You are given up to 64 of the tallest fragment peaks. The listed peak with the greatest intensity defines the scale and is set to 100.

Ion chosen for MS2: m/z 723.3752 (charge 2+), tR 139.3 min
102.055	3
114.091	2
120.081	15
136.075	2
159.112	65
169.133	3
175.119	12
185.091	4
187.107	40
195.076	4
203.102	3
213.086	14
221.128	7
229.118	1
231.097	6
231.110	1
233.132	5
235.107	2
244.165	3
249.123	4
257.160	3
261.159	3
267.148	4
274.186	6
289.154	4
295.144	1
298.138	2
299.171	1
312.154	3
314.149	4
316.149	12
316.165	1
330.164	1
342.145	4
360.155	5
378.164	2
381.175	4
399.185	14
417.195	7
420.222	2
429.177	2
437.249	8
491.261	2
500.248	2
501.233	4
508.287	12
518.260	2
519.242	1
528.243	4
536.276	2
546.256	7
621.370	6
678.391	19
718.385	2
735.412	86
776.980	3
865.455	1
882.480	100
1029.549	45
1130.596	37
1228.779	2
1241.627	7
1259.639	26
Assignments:
- immonium E, 102.06
- immonium F, 120.08
- immonium Y, 136.08
- a2, 159.11
- y1, 175.12
- b2, 187.11
- int ET-CO, 203.10
- int ET-H2O, 213.09
- int TF-CO, 221.13
- int VE, 229.12
- int ET, 231.10
- int TF-H2O, 231.11
- int AY, 235.11
- int TF, 249.12
- y2-NH3, 257.16
- int FF-CO, 267.15
- y2, 274.19
- int FF, 295.14
- b3-H2O, 298.14
- int GGLA, 299.17
- int VET-H2O, 312.15
- b3, 316.15
- int VET, 330.16
- int ETF-H2O, 360.16
- int ETF, 378.16
- b4-H2O, 399.19
- b4, 417.20
- y3-NH3, 420.22
- y3, 437.25
- y4-NH3, 491.26
- y4, 508.29
- b5-H2O, 546.26
- y5, 621.37
- y6, 678.39
- y7-NH3, 718.39
- y7, 735.41
- y8-NH3, 865.46
- y8, 882.48
- y9, 1029.55
- y10, 1130.60
- y11-H2O, 1241.63
- y11, 1259.64
Peptide: SVETFFGGLAYVR (0.99)
PTMs: none; Chemical formula: C68H100N16O19; Explained intensity: 91%; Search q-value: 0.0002; Neutral mass: 1444.736 Da; Residues whose order the peaks leave open: S1-V2

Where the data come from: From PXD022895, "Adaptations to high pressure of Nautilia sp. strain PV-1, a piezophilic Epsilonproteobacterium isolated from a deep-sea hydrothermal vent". Material from Nautilia sp. PV-1 was analysed. Recorded for this sample: strain: PV-1; material: cells; genome: NZ_CP026530. The protease used was trypsin. Acquisition was done on Q Exactive HF.